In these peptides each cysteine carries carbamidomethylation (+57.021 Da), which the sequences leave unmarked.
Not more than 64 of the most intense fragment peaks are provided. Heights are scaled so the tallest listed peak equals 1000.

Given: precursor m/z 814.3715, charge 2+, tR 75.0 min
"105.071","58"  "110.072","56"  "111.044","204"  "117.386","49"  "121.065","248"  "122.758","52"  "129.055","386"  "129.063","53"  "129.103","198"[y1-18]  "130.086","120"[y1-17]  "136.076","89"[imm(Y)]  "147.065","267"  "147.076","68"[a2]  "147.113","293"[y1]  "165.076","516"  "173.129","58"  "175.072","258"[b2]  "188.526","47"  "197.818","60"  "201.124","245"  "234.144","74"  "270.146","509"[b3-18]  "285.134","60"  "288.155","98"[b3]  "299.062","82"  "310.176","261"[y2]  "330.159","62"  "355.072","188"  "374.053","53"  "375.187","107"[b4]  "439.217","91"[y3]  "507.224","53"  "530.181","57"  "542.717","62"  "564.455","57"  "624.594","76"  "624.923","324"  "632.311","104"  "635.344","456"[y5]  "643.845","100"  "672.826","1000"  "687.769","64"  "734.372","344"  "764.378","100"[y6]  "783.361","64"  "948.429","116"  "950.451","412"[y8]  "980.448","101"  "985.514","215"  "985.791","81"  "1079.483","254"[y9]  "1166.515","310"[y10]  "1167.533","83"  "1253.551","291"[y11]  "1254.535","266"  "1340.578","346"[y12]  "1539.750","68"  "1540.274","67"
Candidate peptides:
  SSLSSSEGEEPVEYK	0.99
Modifications: none
Elemental formula: C68H106N16O30
Calculated mass: 1626.7261 Da
Error: +1.5 ppm
Share of listed intensity explained: 41%
Bond coverage: 11 of 14
Protein: Integrin alpha-5 (ITGA5, P08648)
Protein's organism: Homo sapiens
Measured neutral mass: 1626.728 Da

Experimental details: The sample derives from Homo sapiens. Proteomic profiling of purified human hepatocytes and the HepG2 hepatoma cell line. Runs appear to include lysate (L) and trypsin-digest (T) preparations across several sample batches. The sample: method: Q Exactive, LC-MS/MS. For these spectra the fragmentation method was HCD.